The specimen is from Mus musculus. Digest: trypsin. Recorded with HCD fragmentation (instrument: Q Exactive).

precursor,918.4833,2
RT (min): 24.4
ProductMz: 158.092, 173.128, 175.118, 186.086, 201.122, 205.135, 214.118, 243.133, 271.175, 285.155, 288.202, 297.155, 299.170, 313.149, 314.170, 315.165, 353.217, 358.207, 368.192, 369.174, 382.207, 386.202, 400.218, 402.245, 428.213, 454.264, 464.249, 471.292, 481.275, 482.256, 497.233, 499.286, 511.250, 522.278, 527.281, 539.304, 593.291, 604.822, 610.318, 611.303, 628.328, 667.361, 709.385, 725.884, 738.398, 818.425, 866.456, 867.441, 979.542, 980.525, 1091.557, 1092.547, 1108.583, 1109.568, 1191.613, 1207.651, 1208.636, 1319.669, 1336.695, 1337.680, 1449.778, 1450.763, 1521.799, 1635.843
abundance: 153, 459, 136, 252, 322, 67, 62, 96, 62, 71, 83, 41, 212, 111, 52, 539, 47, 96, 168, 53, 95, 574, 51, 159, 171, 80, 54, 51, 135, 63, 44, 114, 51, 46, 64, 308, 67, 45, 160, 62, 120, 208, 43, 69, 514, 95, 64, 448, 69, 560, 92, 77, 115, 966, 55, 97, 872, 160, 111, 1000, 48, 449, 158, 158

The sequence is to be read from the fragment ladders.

Precursor record: m/z 918.4833 | charge 2+ | neutral mass 1834.952 Da.

y-ion series, C-terminus onward, starting at 19.018 (water plus a proton):
y1 175.118: +156.100 = R
y2 288.202: +113.084 = L/I
y3 402.245: +114.043 = N
y4 539.304: +137.059 = H
y5 667.361: +128.057 = Q
y6 738.398: +71.037 = A
y7 867.441: +129.043 = a gap consistent with E
y8 980.525: +113.084 = L/I
y9 1109.568: +129.043 = E
y10 1208.636: +99.068 = V
y11 1337.680: +129.044 = E
y12 1450.763: +113.083 = L/I
y13 1521.799: +71.036 = A
y14 1635.843: +114.044 = N
Going from the last y ion to the whole peptide (MH+): 200.12 = a gap that fits L/I + S, or T + V (order open)

b ions read from the N-terminal end; the starting point is a proton (1.007):
b2 201.122: +200.115 = a gap that fits L/I + S, or T + V (order open)
b3 315.165: +114.043 = N
b4 386.202: +71.037 = A
b5 499.286: +113.084 = L/I
b6 628.328: +129.042 = E

That gives [200.115 Da]NALEVEL[129.043 Da]AQHNLR; these steps do not settle the rest. Each L may be isoleucine.

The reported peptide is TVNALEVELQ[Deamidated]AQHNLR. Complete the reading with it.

Gap 200.115 -> TV (200.116)
Gap 129.043 -> Q[Deamidated] (129.043)
Whole peptide: calculated 1834.954 Da, measured 1834.952.

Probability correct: 99%
Identified fragments:
  158.092 y1-NH3
  173.128 a2
  175.118 y1
  186.086 internal NA
  201.122 b2
  214.118 internal VN
  243.133 internal LE
  271.175 y2-NH3
  285.155 internal VNA
  288.202 y2
  297.155 b3-H2O
  299.170 internal NAL
  314.170 internal ALE
  315.165 b3
  358.207 a4
  368.192 b4-H2O
  369.174 b4-NH3
  386.202 b4
  402.245 y3
  428.213 internal NALE
  471.292 a5
  481.275 b5-H2O
  482.256 b5-NH3
  499.286 b5
  522.278 y4-NH3
  539.304 y4
  604.822 y10^2
  610.318 b6-H2O
  611.303 b6-NH3
  628.328 b6
  667.361 y5
  709.385 b7-H2O
  725.884 y12^2
  738.398 y6
  818.425 y14^2
  867.441 y7
  980.525 y8
  1091.557 y9-H2O
  1092.547 y9-NH3
  1109.568 y9
  1191.613 y10-NH3
  1208.636 y10
  1319.669 y11-H2O
  1337.680 y11
  1450.763 y12
  1521.799 y13
  1635.843 y14